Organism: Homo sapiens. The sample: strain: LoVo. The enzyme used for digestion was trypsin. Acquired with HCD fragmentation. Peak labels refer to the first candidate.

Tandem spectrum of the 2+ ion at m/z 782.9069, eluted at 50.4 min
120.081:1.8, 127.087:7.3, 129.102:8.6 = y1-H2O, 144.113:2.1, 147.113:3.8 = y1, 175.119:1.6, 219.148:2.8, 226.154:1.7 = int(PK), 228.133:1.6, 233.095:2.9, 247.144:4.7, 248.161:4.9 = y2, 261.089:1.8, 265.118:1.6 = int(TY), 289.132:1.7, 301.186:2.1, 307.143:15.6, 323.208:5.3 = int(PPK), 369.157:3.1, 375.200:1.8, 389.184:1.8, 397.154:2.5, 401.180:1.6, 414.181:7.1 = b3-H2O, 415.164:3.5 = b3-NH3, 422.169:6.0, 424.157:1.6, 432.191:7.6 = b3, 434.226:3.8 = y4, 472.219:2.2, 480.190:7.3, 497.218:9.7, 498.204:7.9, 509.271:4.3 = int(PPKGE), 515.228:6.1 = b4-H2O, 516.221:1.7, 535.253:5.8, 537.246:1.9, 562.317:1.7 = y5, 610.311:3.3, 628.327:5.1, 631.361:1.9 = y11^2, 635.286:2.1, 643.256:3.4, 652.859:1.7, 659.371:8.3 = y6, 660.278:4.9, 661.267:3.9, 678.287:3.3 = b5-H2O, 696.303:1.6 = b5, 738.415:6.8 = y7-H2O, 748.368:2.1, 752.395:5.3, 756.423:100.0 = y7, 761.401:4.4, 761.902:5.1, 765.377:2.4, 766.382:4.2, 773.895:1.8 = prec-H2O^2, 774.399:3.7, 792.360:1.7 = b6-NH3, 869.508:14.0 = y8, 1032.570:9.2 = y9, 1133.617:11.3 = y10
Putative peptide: (carb)-EMKTYIPPKGETK - 0.98
Mods: carbamylation on the N-terminus; Chemical formula: C69H113N17O22S; Intensity explained: 59%; Cleavages seen: 10 of 12; Observed mass: 1563.799 Da; Order not fixed by the main ion series: E1-M2, G10-E11